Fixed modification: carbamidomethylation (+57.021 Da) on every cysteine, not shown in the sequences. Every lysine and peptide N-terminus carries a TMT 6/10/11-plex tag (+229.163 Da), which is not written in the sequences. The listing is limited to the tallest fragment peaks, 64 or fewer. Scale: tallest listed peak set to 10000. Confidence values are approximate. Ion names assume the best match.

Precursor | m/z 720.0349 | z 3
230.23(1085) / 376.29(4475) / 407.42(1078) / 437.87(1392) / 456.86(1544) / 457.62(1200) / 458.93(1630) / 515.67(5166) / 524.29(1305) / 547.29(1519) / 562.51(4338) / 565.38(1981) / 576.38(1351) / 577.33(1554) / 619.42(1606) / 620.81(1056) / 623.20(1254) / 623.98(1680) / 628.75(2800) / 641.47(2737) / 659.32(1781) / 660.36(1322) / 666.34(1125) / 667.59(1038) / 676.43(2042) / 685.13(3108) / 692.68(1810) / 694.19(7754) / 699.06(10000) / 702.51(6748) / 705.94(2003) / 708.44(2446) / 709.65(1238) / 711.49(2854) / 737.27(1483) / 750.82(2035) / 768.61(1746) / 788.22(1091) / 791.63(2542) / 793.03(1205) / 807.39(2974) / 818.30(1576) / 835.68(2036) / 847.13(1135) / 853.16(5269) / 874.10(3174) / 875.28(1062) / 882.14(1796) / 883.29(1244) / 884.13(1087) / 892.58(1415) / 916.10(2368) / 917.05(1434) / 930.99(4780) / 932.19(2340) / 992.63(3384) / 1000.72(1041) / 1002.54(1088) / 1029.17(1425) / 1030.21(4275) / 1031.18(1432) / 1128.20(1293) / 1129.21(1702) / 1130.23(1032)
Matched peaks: 515.67 -> y9^2+, 565.38 -> y10^2+, 623.20 -> y5, 711.49 -> b10^2+, 737.27 -> y6, 768.61 -> b11^2+, 788.22 -> b4, 874.10 -> y7, 875.28 -> y7 13C, 916.10 -> b5, 917.05 -> b5 13C, 930.99 -> y8, 992.63 -> b15^2+, 1029.17 -> b6, 1030.21 -> y9, 1031.18 -> y9 13C, 1128.20 -> b7, 1129.21 -> y10, 1130.23 -> y10 13C
Sequence: DWQEQLVVGHNVSFDR [high, 99%]
PTMs: only the fixed ones
Chemical formula: C93[13C]4H145N26[15N]O29
Calculated monoisotopic mass: 2157.0806 Da
Mass error: +1.0 ppm
Bond coverage: 9 of 15
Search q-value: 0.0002
Species: Homo sapiens
Observed mass: 2157.083 Da
Stretches of unproven order: D1-E4, V12-D15

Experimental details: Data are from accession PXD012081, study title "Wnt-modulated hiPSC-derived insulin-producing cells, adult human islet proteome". The origin of the sample is Homo sapiens. The sample: run type: fraction series; material: hiPSC-derived pancreatic endocrine cells and adult pancreatic islets (mixed in TMT pool); extract: basic pH reversed-phase peptide fraction. Digest: trypsin. The fragmentation method was CID, and the measurements were made on Orbitrap Fusion. The fragment scans are low resolution (about ±0.5 m/z).